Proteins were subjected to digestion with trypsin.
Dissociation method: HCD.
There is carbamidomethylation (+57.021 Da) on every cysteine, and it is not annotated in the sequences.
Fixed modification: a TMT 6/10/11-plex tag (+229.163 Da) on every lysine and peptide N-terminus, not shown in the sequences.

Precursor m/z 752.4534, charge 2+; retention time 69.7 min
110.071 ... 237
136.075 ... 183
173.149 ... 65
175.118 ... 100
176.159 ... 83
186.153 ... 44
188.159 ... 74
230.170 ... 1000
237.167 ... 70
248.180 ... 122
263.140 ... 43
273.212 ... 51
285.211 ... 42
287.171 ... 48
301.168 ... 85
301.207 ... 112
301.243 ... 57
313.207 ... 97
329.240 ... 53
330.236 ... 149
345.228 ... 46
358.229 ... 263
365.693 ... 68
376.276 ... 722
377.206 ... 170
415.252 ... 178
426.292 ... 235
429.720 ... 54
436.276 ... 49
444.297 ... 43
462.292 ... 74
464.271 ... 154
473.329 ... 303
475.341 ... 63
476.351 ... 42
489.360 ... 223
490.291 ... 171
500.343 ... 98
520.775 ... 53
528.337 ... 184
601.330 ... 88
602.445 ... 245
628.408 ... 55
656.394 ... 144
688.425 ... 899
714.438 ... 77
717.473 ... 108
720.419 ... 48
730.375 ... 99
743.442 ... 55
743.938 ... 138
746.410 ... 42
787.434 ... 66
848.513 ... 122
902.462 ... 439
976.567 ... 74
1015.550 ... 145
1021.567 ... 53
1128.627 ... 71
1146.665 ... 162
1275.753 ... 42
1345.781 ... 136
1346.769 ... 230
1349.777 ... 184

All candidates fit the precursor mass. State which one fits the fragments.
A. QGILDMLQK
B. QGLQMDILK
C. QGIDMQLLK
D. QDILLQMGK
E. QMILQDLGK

Candidate B. Matching the b and y ions to the spectrum gives 7 for A, 14 for B, 11 for C, 4 for D and 4 for E.

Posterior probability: 99%
Annotation: 230.170: whole tag, 330.236: a1, 358.229: b1, 376.276: y1, 415.252: b2, 489.360: y2, 500.343: a3, 528.337: b3, 602.445: y3, 656.394: b4, 717.473: y4, 743.442: parent-H2O^2, 743.938: parent-NH3^2, 787.434: b5, 848.513: y5, 902.462: b6, 976.567: y6, 1015.550: b7, 1128.627: b8